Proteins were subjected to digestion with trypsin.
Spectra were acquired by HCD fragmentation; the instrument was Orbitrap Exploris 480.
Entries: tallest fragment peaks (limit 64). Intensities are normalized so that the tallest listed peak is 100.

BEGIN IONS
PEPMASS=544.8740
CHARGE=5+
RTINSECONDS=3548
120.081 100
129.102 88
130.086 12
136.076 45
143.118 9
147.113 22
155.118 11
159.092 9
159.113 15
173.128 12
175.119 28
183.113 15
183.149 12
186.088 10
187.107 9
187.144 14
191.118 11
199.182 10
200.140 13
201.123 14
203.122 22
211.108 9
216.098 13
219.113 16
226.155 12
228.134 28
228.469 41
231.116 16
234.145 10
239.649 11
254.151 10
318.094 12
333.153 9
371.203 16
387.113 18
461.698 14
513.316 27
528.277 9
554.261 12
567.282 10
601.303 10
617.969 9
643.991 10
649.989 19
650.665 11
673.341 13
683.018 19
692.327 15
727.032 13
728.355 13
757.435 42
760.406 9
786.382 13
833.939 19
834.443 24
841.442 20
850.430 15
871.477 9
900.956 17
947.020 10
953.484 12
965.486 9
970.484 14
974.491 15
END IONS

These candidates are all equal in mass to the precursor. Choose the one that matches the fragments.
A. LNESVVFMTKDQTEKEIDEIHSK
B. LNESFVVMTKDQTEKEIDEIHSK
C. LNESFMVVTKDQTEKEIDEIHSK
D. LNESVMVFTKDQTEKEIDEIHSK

(D)
The b and y ions that match come to 11 for A, 11 for B, 11 for C and 14 for D.

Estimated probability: 99%
Fragment assignments: 120.08 [imm F], 129.10 [y1-H2O], 228.13 [b2], 147.11 [y1], 841.44 [y7], 683.02 [y17(3+)], 649.99 [y16(3+)], 900.96 [y15(2+)], 371.20 [y3], 850.43 [y14(2+)], 974.49 [y16(2+)], 970.48 [y8], 786.38 [y13(2+)], 728.36 [y6], 200.14 [a2], 130.09 [y1-NH3], 234.15 [y2], 567.28 [y14(3+)], 211.11 [b2-NH3], 965.49 [y16-H2O(2+)]